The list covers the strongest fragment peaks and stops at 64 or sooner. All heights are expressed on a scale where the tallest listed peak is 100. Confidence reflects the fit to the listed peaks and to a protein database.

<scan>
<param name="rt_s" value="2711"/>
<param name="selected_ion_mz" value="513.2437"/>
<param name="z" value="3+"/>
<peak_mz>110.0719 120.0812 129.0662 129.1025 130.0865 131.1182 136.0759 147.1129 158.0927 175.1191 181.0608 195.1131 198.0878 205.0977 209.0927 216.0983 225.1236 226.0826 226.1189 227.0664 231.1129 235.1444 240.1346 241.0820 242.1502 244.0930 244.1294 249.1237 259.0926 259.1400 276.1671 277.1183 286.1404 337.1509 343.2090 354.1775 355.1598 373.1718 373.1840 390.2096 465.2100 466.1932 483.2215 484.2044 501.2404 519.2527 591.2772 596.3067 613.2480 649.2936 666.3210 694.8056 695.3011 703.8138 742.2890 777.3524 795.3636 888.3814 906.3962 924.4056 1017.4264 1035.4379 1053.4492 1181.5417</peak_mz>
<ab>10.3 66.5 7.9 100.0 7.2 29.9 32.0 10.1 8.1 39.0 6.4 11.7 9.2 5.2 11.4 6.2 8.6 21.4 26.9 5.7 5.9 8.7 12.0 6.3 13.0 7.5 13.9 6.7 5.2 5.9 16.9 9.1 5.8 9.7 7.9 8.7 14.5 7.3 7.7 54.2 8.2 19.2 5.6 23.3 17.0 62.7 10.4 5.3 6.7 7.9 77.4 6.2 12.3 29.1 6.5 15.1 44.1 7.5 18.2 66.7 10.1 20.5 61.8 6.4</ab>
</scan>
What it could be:
1. VQEKEEEFENTR [99%]
PTMs: none | Theoretical neutral mass: 1536.7056 Da | Precursor mass error: +2.4 ppm | Matched intensity: 57% | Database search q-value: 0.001 | Precursor neutral mass: 1536.709 Da | Order taken from the database: V1-E3
Fragment assignments: {"y_1": 175.12, "y_2": 276.17, "y_3": 390.21, "y_4": 519.25, "y_5": 666.32, "y_6": 795.36, "y_7": 924.41, "y_8": 1053.45, "y_9": 1181.54, "y_9++": 591.28, "y_1-NH3": 158.09, "y_2-NH3": 259.14, "y_3-NH3": 373.18, "y_4-H2O": 501.24, "y_5-NH3": 649.29, "y_6-H2O": 777.35, "y_7-H2O": 906.40, "y_8-H2O": 1035.44, "b_5-H2O": 596.31, "internal-NT-H2O": 198.09, "internal-NT": 216.10, "internal-EN-H2O": 226.08, "internal-EE-H2O": 241.08, "internal-EN": 244.09, "internal-EF-CO": 249.12, "internal-EE": 259.09, "internal-EF": 277.12, "Imm-F": 120.08}

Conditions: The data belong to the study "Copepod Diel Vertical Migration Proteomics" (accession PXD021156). Sample details: organism: Pleuromamma xiphias; material: whole body (single copepod); setting: open ocean, subtropical Atlantic, plankton tow. Peptides were generated by digestion with trypsin. Spectra were recorded on Q Exactive using HCD fragmentation.